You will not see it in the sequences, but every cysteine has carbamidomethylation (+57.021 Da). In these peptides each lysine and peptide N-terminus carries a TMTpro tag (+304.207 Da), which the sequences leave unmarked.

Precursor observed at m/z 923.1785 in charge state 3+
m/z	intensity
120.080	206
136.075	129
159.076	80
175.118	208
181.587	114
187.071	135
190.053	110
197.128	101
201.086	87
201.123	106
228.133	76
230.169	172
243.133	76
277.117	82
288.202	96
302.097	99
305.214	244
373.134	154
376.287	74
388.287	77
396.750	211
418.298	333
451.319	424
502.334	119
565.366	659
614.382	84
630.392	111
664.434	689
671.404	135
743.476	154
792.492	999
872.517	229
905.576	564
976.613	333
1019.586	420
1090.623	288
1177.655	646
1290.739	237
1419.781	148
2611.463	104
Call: LFVQLAGEDAEISAFELQTILR
Conf.: confident
Modifications: only the fixed ones
Calculated monoisotopic mass: 2766.5128 Da
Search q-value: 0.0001
Fragment annotation:
b4 792.492
b3 664.434
b2 565.366
y10 1177.655
b5 905.576
y8 1019.586
b1 418.298
b6 976.613
y9 1090.623
whole tag 305.214
y11 1290.739
y7 872.517
y1 175.118
Imm-F 120.080
y6 743.476
int(AGED) 373.134
y12 1419.781
int(GE) 187.071
y4 502.334
y5 630.392
int(IS) 201.123
int(GED) 302.097
y2 288.202
int(AE) 201.086
int(FE) 277.117
int(SA) 159.076
int(VQ) 228.133
int(EI) 243.133

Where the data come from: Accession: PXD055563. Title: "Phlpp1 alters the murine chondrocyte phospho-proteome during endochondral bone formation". Species: Mus musculus. Conditions of this sample: material: chondrocytes; extract: total protein (unenriched); fraction: 12. For digestion, trypsin was used. MS used: Orbitrap Fusion Lumos.